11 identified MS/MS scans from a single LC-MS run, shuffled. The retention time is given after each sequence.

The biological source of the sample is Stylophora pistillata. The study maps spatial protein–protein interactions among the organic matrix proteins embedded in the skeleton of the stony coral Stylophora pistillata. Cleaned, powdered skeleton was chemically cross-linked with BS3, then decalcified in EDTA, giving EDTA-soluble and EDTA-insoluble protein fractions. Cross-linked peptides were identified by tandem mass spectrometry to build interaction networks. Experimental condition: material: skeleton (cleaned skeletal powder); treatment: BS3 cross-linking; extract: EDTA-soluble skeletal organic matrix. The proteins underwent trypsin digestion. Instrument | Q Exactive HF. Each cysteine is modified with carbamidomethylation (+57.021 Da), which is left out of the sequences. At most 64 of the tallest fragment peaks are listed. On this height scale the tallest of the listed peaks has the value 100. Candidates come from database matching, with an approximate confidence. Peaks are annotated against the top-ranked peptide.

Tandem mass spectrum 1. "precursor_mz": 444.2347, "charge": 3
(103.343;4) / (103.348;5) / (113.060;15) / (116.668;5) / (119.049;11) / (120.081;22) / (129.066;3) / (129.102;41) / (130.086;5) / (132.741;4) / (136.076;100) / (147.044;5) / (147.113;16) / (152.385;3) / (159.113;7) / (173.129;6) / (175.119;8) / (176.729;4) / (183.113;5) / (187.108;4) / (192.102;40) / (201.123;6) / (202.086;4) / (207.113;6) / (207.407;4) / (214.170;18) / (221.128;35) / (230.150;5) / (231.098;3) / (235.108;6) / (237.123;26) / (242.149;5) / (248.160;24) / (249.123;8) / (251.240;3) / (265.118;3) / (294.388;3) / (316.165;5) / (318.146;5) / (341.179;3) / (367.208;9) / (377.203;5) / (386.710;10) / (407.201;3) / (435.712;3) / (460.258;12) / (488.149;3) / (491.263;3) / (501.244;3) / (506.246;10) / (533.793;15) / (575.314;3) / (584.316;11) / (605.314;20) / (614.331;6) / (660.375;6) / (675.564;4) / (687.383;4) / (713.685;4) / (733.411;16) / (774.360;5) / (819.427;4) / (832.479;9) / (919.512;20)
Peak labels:
136.076  Imm-Y
129.102  y1-H2O
221.128  int TF-CO
237.123  a2
248.160  y2
120.081  Imm-F
919.512  y8
605.314  y5
147.113  y1
733.411  y6
533.793  y9 2+
460.258  y8 2+
584.316  y10 2+
506.246  y4
367.208  y6 2+
832.479  y7
249.123  int TF
159.113  int SV-CO
207.113  int FS-CO
235.108  int FS
230.150  y2-H2O
130.086  y1-NH3
377.203  y3
187.108  int SV
575.314  y10-H2O 2+
265.118  b2
231.098  int ET
Sequence: YTFSVKVEETK
ID confidence: near certain
Elution time: 55.8 minutes

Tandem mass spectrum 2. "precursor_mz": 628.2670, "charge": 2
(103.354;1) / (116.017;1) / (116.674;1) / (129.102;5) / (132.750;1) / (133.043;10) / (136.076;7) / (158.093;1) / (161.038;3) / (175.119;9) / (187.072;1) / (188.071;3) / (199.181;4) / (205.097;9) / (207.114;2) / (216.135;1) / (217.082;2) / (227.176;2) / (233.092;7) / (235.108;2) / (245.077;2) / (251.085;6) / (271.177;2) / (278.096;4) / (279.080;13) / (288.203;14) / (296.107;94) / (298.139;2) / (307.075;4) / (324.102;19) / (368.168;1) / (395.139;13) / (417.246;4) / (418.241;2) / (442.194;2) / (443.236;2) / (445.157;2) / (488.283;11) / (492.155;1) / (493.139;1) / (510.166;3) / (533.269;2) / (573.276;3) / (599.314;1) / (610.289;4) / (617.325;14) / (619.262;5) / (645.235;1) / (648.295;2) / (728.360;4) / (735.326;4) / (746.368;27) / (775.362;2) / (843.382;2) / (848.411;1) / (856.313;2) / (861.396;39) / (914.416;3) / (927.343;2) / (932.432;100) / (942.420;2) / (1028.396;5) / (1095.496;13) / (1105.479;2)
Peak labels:
932.432  y8
296.107  a2
861.396  y7
746.368  y6
324.102  b2
288.203  y2
617.325  y5
1095.496  y9
395.139  b3
488.283  y4
133.043  a1
175.119  y1
136.076  Imm-Y
619.262  precursor-H2O 2+
728.360  y6-H2O
417.246  y3
914.416  y8-H2O
510.166  b4
235.108  int YA
217.082  int DE-CO
245.077  int DE
207.114  int YA-CO
271.177  y2-NH3
445.157  int ADEE
843.382  y7-H2O
599.314  y5-H2O
187.072  int AD
492.155  b4-H2O
158.093  y1-NH3
Sequence: CYADEEAELR
ID confidence: near certain
Elution time: 40.4 minutes

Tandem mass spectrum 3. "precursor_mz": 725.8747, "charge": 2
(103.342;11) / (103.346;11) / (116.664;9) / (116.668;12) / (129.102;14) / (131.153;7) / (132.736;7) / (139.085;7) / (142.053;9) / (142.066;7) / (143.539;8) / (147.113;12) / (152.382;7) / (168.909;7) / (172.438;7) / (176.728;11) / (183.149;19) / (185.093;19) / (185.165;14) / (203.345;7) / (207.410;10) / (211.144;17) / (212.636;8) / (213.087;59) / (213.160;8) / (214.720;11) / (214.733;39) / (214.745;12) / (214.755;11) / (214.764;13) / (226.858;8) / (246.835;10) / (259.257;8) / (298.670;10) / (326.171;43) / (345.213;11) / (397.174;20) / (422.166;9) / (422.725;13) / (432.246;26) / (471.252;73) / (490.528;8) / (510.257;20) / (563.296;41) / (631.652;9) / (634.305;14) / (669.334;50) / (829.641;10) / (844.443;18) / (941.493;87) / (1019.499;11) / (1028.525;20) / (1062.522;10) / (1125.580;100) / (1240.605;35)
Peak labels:
1125.580  y11
941.493  y9
471.252  y9 2+
213.087  int PD
669.334  y13 2+
326.171  b3
563.296  y11 2+
1240.605  y12
432.246  y4
1028.525  y10
397.174  int PDPS
510.257  b5
183.149  a2
185.093  int PS
844.443  y8
211.144  b2
634.305  y6
129.102  y1-H2O
422.725  y8 2+
147.113  y1
1019.499  b10
345.213  y3
Sequence: IPDPSPPISDSPTK
ID confidence: near certain
Elution time: 52.8 minutes

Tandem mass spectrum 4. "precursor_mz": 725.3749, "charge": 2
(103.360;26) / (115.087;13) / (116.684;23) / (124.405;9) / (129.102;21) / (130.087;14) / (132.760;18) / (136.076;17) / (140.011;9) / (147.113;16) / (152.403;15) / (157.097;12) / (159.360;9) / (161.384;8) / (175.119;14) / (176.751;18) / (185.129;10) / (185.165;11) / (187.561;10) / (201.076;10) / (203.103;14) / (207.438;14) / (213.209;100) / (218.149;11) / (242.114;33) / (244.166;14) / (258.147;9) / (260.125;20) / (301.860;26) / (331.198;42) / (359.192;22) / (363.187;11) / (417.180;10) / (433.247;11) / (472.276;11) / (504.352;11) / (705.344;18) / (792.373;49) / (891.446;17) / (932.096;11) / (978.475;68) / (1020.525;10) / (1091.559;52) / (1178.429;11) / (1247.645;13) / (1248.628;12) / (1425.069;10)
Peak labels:
978.475  y10
1091.559  y11
792.373  y8
331.198  a4
242.114  b3-H2O
359.192  b4
129.102  y1-H2O
260.125  b3
705.344  y7
891.446  y9
147.113  y1
203.103  b2
130.087  y1-NH3
1247.645  y13
157.097  int GV
363.187  y3
472.276  b5
258.147  y2-H2O
Sequence: TTGVLSVSGGLDSEK
ID confidence: near certain
Elution time: 61.7 minutes

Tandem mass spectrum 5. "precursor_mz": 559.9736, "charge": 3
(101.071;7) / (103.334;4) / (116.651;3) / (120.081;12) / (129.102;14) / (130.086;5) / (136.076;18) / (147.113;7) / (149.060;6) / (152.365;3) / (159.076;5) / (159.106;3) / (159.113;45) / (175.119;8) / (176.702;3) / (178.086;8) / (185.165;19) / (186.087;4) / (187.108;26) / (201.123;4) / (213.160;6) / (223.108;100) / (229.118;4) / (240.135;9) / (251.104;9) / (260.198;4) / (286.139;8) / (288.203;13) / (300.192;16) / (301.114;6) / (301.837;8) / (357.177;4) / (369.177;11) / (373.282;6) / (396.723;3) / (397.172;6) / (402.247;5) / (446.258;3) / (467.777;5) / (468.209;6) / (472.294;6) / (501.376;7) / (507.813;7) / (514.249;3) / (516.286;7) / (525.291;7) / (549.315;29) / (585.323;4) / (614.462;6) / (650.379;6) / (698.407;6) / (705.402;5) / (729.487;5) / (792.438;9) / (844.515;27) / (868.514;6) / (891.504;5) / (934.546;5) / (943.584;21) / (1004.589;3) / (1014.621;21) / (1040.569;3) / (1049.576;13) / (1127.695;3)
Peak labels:
223.108  a2
844.515  y7
943.584  y8
1014.621  y9
136.076  Imm-Y
129.102  y1-H2O
251.104  b2
286.139  int GDI
101.071  Imm-Q
147.113  y1
507.813  y9 2+
501.376  y4
614.462  y5
301.114  int QGD
650.379  y12 2+
472.294  y8 2+
373.282  y3
729.487  y6
130.086  y1-NH3
705.402  y13-H2O 2+
260.198  y2
201.123  int DI-CO
357.177  int GDIA
186.087  int QG
229.118  int DI
1127.695  y10
Sequence: SYQGDIAVDDLKLIK
ID confidence: near certain
Elution time: 84.3 minutes

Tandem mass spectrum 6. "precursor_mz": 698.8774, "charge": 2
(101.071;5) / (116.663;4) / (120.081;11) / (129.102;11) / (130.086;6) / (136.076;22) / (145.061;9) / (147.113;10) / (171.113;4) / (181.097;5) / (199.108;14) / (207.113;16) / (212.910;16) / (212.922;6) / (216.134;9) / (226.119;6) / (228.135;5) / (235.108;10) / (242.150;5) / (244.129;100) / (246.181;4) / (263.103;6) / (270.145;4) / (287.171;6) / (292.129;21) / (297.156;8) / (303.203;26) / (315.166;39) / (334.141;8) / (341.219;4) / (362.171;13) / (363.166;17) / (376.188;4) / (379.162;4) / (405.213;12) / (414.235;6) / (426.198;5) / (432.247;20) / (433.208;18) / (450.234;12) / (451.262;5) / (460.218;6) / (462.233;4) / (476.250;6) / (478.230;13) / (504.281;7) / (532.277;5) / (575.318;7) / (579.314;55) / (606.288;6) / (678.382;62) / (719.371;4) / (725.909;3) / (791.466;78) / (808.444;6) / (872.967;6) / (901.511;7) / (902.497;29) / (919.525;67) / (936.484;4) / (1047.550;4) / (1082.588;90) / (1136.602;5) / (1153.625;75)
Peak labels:
244.129  b3
1082.588  y9
791.466  y7
1153.625  y10
919.525  y8
678.382  y6
579.314  y5
315.166  b4
902.497  y8-NH3
303.203  y3
136.076  Imm-Y
292.129  int YQ
432.247  y4
433.208  int VFEG
363.166  int AYQ
207.113  int AY-CO
478.230  b5
450.234  a5
405.213  int YQI
129.102  y1-H2O
120.081  Imm-F
147.113  y1
235.108  int AY
216.134  a3
145.061  b2
297.156  b4-H2O
334.141  int FEG
504.281  int YQIV
901.511  y8-H2O
476.250  int AYQI
130.086  y1-NH3
287.171  a4
226.119  b3-H2O
460.218  b5-H2O
414.235  y4-H2O
606.288  b6
228.135  int GVA
451.262  y8-H2O 2+
242.150  int QI
1136.602  y10-NH3
101.071  Imm-Q
171.113  int VA
462.233  int VAYQ
719.371  b7
341.219  int QIV
246.181  y2
376.188  int VFE
Sequence: SGVAYQIVFEGVK
ID confidence: near certain
Elution time: 90.4 minutes

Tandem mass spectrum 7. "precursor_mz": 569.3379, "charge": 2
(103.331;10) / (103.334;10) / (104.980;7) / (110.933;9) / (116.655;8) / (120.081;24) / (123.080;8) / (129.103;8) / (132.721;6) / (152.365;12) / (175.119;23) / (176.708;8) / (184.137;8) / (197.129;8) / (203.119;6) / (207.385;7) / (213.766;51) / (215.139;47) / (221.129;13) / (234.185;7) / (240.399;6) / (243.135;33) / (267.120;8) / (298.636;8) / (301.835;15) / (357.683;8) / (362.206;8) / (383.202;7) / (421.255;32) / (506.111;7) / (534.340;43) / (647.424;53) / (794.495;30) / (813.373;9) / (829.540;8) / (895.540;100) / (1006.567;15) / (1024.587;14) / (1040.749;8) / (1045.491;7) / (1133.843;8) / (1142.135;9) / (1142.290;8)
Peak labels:
895.540  y7
647.424  y5
215.139  a2
534.340  y4
243.135  b2
421.255  y3
794.495  y6
120.081  Imm-F
175.119  y1
1006.567  y8-H2O
1024.587  y8
362.206  int TFL
Sequence: LETFLIFVR
ID confidence: near certain
Elution time: 105.3 minutes

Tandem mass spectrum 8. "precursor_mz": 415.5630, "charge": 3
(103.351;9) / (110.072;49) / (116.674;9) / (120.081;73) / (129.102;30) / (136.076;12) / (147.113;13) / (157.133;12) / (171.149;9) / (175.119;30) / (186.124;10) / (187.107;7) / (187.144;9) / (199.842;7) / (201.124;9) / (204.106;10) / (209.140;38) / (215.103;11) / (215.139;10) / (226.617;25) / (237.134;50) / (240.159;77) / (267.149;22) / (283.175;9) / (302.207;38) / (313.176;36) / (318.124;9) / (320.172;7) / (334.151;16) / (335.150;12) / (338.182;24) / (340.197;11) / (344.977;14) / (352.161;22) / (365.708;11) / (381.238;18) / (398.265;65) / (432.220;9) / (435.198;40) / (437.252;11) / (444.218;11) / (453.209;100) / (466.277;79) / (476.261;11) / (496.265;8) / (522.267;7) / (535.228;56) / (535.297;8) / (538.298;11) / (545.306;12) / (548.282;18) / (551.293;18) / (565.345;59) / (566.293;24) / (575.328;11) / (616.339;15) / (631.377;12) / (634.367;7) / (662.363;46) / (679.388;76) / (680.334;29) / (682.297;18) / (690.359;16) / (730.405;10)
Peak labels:
453.209  b4
466.277  y3
679.388  y5
565.345  y4
237.134  b2
110.072  Imm-H
662.363  y5-NH3
435.198  b4-H2O
209.140  a2
129.102  y1-H2O
680.334  b6
566.293  b5
352.161  b3
548.282  b5-H2O
334.151  b3-H2O
147.113  y1
545.306  y9-H2O 2+
136.076  Imm-Y
215.103  int VD
340.197  y5 2+
538.298  a5
215.139  int TL
187.144  int TL-CO
283.175  y4 2+
496.265  y8-NH3 2+
187.107  int VD-CO
320.172  int YR
Sequence: HVDTLNVYRK
ID confidence: near certain
Elution time: 38.5 minutes

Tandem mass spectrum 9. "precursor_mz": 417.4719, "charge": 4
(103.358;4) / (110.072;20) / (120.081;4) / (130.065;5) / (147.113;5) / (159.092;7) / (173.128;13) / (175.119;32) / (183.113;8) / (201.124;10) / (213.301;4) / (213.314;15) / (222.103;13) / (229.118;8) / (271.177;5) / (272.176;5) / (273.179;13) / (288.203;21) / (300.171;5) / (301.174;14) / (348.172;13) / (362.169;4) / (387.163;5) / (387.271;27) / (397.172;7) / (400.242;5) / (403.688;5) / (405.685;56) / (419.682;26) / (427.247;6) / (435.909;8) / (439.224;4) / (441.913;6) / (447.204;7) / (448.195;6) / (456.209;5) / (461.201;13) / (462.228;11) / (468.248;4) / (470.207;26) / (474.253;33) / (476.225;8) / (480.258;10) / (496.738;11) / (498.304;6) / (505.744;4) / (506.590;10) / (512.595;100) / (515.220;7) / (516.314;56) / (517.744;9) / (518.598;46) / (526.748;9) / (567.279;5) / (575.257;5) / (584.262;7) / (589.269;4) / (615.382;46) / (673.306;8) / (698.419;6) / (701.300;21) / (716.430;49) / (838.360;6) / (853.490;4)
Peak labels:
516.314  y4
716.430  y6
615.382  y5
518.598  y12 3+
175.119  y1
387.271  y3
288.203  y2
110.072  Imm-H
201.124  a2
480.258  y11 3+
526.748  b8 2+
517.744  b8-H2O 2+
476.225  b7 2+
229.118  b2
515.220  int DDRQ
159.092  Imm-W
698.419  y6-H2O
498.304  y4-H2O
427.247  y7 2+
441.913  y10 3+
271.177  y2-NH3
567.279  b9-H2O 2+
387.163  int DDR
853.490  y7
Sequence: LDDRQWHTVEVIR
ID confidence: near certain
Elution time: 65.8 minutes

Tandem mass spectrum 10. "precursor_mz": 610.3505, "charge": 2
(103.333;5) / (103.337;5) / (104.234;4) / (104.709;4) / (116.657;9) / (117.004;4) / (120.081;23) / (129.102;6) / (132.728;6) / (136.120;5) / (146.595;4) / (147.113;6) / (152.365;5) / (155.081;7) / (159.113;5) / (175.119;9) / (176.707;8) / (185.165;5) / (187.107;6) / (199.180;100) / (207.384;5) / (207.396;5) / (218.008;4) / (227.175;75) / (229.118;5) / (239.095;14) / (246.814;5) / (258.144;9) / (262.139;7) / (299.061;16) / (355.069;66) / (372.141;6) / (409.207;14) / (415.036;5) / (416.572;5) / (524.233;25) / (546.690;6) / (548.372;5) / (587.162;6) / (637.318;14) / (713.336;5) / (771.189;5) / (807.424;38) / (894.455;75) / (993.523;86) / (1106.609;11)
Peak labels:
199.180  a2
993.523  y9
894.455  y8
227.175  b2
807.424  y7
524.233  y4
120.081  Imm-F
409.207  y3
637.318  y5
1106.609  y10
258.144  int SGL
262.139  y2
147.113  y1
129.102  y1-H2O
187.107  int VS
229.118  int LD
159.113  int VS-CO
Sequence: ILVSGLLDFDK
ID confidence: near certain
Elution time: 100.0 minutes

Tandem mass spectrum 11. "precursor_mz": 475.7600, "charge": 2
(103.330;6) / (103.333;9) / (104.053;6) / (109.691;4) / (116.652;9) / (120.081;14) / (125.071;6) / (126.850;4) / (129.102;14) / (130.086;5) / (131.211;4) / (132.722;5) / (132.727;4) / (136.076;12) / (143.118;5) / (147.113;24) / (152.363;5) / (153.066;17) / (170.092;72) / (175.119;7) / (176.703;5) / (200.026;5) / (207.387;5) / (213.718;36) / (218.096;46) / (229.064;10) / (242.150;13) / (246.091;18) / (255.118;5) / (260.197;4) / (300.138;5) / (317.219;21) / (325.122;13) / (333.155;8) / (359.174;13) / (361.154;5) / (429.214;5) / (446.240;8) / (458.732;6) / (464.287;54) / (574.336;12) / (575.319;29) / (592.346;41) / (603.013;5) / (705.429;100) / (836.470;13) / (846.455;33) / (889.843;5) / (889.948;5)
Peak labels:
705.429  y6
464.287  y4
218.096  a2
592.346  y5
575.319  y5-NH3
147.113  y1
317.219  y3
246.091  b2
129.102  y1-H2O
120.081  Imm-F
836.470  y7
242.150  int LQ
359.174  b3
229.064  b2-NH3
333.155  int QFG
446.240  int LQFG
104.053  Imm-M
130.086  y1-NH3
260.197  y2
Sequence: NMLQFGLK
ID confidence: near certain
Elution time: 80.9 minutes